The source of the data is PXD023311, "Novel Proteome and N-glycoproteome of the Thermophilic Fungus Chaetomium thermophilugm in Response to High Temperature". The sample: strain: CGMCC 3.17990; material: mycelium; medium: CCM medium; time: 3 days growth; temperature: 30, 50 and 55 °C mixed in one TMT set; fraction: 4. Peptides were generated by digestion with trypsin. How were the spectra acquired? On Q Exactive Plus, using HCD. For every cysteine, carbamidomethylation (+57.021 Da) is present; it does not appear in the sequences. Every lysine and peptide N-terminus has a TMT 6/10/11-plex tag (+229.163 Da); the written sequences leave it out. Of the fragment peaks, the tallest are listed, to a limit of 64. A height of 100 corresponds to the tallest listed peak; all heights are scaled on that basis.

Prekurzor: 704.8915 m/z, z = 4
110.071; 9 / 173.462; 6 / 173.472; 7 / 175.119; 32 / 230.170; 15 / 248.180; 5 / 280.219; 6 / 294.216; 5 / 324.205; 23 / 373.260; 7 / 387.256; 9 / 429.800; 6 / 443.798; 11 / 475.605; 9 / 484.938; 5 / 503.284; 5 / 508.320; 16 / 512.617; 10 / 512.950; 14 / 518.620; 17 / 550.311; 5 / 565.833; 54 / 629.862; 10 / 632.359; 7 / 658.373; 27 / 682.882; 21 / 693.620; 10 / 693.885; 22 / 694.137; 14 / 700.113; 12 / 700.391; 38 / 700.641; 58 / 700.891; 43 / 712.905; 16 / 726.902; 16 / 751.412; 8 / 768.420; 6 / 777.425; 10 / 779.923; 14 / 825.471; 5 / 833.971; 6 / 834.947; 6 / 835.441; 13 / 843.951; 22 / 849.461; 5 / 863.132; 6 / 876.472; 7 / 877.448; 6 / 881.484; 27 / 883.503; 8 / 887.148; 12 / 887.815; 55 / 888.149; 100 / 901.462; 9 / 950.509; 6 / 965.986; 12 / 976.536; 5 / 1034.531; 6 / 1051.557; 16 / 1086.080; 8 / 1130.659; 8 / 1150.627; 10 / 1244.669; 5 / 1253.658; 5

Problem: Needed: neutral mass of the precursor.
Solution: First m/z − 1.00728, then × 4: 2815.537 Da.

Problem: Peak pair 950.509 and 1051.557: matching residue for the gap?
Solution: The difference is 101.048, which corresponds to threonine (T), residue mass 101.048.

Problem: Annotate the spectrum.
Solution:
175.12 y1+ +R
324.21 y3++ +KD
849.46 y5+ +SD
950.51 y6+ +T
1051.56 y7+ +T
1150.63 y8+ +V
632.36 y9++ +L
682.88 y10++ +T
751.41 y11++ +H
779.92 y12++ +G
843.95 y13++ +Q
901.46 y14++ +D
965.99 y15++ +E
294.22 b1++ +K
387.26 b2++ +W
443.80 b3++ +L
508.32 b4++ +E
1130.66 b5+ +D
565.83 b5++
629.86 b6++ +Q
658.37 b7++ +G
726.90 b8++ +H
484.94 b8+++
777.43 b9++ +T
518.62 b9+++
833.97 b10++ +L
883.50 b11++ +V
881.48 b17+++
1034.53 y7-NH3+
834.95 y13-H2O++
835.44 y13-NH3++
768.42 b9-H2O++
700.39 prec-H2O++++
700.64 prec-NH3++++
110.07 imm(H)
230.17 whole tag
700.89 prec-NH3++++ M+1

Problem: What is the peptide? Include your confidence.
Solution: {"KWLEDQGHTLVTTSDKDR": 0.99}

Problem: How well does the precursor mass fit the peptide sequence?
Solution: -2.4 ppm, based on a calculated m/z of 704.8932.

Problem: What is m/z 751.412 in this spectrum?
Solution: m/z 751.412 is labelled y11++, which refers to the last 11 residues (HTLVTTSDKDR), charge 2+.